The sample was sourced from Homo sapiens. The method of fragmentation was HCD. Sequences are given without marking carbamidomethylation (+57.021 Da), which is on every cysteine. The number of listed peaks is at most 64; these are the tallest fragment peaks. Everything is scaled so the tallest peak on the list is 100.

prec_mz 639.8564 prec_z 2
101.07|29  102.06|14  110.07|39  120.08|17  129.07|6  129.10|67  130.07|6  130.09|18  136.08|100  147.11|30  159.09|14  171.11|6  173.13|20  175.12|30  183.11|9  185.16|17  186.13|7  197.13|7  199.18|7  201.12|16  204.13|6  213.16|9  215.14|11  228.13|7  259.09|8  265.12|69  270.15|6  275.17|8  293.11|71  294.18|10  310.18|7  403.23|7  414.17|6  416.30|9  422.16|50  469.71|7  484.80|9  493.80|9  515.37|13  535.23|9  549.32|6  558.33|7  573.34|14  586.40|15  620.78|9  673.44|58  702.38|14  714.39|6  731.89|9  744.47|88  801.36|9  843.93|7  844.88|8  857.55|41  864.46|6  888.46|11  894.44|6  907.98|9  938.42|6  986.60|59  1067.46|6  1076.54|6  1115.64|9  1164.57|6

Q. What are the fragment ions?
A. 102.06 (Imm-E); 136.08 (Imm-Y); 171.11 (internal AV); 175.12 (y1); 185.16 (internal VL-CO); 213.16 (internal VL); 259.09 (internal EE); 265.12 (a2); 293.11 (b2); 416.30 (y3); 422.16 (b3); 484.80 (y9-H2O^2+); 493.80 (y9^2+); 515.37 (y4); 549.32 (y10-H2O^2+); 558.33 (y10^2+); 586.40 (y5); 673.44 (y6); 744.47 (y7); 857.55 (y8); 986.60 (y9); 1115.64 (y10)

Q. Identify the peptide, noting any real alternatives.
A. YEELASAVLKR
How sure: 99%

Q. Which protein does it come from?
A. UDP-glucuronosyltransferase 1A6 (UGT1A6, P19224), residues 229 to 239.